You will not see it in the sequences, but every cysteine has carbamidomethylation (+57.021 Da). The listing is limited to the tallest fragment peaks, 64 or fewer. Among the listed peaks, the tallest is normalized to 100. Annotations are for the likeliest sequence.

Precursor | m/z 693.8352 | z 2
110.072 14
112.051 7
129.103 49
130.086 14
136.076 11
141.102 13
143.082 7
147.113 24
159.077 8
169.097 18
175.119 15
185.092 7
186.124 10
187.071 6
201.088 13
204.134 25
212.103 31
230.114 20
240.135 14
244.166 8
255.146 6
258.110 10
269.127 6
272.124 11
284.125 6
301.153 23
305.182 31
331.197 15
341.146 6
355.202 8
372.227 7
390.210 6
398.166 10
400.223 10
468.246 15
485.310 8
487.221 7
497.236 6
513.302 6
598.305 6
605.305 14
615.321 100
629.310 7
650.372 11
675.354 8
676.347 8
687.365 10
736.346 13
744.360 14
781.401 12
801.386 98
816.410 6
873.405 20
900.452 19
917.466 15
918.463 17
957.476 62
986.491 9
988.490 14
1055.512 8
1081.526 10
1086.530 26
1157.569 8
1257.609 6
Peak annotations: y1-H2O 129.103, y2 204.134, y1 147.113, y1-NH3 130.086, y2-H2O 186.124, b3-CH4SO 269.127
Suggested sequence: QGM[+15.9949]PGVGEKGEPGK (low, 55%)
Neutral mass: 1385.656 Da

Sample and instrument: The sample was taken from Homo sapiens. Recorded for this sample: material: cell line; strain: JHOS4. Dissociation method: HCD.